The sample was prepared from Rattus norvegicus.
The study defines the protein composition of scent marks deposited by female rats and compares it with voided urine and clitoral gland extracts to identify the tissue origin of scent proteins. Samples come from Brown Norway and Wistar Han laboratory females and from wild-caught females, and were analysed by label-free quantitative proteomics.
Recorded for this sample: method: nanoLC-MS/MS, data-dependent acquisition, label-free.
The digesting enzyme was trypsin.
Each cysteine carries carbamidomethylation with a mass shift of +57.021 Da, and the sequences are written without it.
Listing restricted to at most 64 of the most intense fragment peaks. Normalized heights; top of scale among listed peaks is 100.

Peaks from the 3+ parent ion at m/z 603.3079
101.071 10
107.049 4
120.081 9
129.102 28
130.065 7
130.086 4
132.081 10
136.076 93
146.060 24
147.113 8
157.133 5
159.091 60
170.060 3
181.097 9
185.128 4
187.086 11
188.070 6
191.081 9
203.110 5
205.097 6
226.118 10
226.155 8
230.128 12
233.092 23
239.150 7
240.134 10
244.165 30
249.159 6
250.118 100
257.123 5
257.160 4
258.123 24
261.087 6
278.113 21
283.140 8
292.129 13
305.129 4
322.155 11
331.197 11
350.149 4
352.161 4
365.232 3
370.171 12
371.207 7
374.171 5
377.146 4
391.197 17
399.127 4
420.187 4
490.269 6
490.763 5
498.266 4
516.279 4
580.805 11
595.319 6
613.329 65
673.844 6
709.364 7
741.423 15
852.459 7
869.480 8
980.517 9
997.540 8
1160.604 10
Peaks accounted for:
m/z 147.113: y1
m/z 244.165: y2
m/z 331.197: y3
m/z 230.128: y4(2+)
m/z 516.279: y5
m/z 613.329: y6
m/z 741.423: y7
m/z 869.480: y8
m/z 997.540: y9
m/z 1160.604: y10
m/z 580.805: y10(2+)
m/z 673.844: y11(2+)
m/z 709.364: y12(2+)
m/z 278.113: b2
m/z 391.197: b3
m/z 129.102: y1-H2O
m/z 130.086: y1-NH3
m/z 226.155: y2-H2O
m/z 498.266: y5-H2O
m/z 595.319: y6-H2O
m/z 852.459: y8-NH3
m/z 980.517: y9-NH3
m/z 490.269: y9-H2O(2+)
m/z 490.763: y9-NH3(2+)
m/z 261.087: b2-NH3
m/z 374.171: b3-NH3
m/z 250.118: a2
m/z 157.133: int(LA-CO)
m/z 185.128: int(LA)
m/z 257.123: int(QQ)
m/z 257.160: int(QK)
m/z 258.123: int(AW)
m/z 283.140: int(PGQ)
m/z 292.129: int(YQ)
m/z 322.155: int(WY-CO)
m/z 350.149: int(WY)
m/z 370.171: int(PGQS)
m/z 371.207: int(LAW)
m/z 420.187: int(YQQ)
m/z 101.071: imm. Q
m/z 136.076: imm. Y
m/z 159.091: imm. W
Peptide call: NYLAWYQQKPGQSPK
Confidence in the match: confident, 99%
Other possibilities: none
Theoretical neutral mass: 1806.9053 Da